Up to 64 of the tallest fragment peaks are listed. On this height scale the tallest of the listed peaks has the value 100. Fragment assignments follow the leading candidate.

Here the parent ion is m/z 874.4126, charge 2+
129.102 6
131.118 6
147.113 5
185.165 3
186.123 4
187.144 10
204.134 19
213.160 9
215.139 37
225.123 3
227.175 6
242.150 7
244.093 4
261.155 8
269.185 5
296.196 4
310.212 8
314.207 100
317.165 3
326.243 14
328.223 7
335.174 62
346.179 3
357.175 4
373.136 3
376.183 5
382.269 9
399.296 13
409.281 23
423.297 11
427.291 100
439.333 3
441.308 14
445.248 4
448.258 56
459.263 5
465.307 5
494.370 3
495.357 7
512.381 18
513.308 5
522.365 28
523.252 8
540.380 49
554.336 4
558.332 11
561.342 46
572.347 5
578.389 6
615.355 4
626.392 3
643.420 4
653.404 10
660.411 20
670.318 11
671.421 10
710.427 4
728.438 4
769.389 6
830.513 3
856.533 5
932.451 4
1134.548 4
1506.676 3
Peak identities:
| m/z | ion |
|---|---|
| 147.11 | y1 +K |
| 261.16 | y2 +N |
| 376.18 | y3 +D |
| 523.25 | y4 +F |
| 670.32 | y5 +F |
| 769.39 | y6 +V |
| 932.45 | y7 +Y |
| 1134.55 | y9 +TT |
| 1506.68 | y12 +DEQ |
| 242.15 | b2 +IQ |
| 357.18 | b3 +D |
| 129.10 | y1-H2O |
| 225.12 | b2-NH3 |
Possible sequences:
#1 IQDEQTTYVFFDNK, 0.90
Chemical formula: C79H114N18O27; Precursor neutral mass: 1746.811 Da

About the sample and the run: Proteolytic enzyme: trypsin. MS/MS acquired on Orbitrap Fusion Lumos.